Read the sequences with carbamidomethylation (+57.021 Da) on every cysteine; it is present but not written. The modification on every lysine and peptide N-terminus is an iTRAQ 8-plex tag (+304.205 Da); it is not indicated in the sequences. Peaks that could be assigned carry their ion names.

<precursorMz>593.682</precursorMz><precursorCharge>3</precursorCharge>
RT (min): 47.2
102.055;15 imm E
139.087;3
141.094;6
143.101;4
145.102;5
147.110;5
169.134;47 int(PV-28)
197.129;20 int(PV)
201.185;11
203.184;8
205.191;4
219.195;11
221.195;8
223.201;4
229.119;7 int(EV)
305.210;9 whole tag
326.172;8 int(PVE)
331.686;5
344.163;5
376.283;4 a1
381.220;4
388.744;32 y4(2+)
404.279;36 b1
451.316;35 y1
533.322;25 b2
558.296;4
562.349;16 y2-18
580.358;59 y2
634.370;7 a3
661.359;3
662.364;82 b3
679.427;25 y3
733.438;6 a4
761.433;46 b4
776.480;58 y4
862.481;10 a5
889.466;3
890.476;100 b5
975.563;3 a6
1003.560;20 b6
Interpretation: VEEVELPVEK - 0.99
Monoisotopic mass: 1778.0287 Da
Intensity explained: 88%
Bonds covered: 9 of 9

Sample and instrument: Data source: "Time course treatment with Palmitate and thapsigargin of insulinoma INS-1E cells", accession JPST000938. The sample material stems from Rattus rattus. Recorded for this sample: material: INS-1E insulinoma cells; strain: INS-1E. Enzyme: trypsin. For these measurements the instrument was LTQ Orbitrap Velos and fragmentation was done by HCD.